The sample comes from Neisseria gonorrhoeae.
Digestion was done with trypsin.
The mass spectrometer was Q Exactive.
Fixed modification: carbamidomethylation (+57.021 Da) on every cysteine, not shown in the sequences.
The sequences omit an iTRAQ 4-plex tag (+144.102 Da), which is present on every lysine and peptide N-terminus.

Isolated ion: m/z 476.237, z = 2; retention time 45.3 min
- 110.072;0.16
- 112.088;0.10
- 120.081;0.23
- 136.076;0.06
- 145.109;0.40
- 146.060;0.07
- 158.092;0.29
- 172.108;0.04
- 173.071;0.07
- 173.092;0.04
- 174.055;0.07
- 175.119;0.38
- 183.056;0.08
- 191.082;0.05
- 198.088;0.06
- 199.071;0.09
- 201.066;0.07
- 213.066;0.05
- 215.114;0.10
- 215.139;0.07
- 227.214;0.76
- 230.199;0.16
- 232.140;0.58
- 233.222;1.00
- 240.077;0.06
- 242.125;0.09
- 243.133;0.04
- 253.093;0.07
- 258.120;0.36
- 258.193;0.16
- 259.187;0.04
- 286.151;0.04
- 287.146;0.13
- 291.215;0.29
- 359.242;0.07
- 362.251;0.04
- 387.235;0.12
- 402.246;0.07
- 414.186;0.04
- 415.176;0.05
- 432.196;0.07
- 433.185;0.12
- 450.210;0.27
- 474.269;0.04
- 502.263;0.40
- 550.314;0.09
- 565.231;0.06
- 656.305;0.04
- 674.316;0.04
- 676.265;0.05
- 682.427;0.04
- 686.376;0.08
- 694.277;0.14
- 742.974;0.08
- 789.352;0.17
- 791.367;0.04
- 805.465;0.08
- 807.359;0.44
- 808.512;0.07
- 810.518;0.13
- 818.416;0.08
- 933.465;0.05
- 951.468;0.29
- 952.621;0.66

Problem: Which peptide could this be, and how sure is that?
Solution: LESMDGR (99%)

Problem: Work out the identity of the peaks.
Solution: 112.09: imm R-NH3; 145.11: whole tag; 158.09: y1-NH3; 175.12: y1; 215.11: y2-NH3; 230.20: a1; 232.14: y2; 258.19: b1; 359.24: a2; 387.24: b2; 474.27: b3; 676.27: y6-H2O; 694.28: y6; 951.47: prec

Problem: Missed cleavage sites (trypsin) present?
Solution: Zero missed sites.

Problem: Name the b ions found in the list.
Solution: b1, b2 and b3.

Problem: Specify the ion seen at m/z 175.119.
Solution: m/z 175.119: y1, the last residue (R), charge 1+.

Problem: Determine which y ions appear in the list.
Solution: y1, y2 and y6.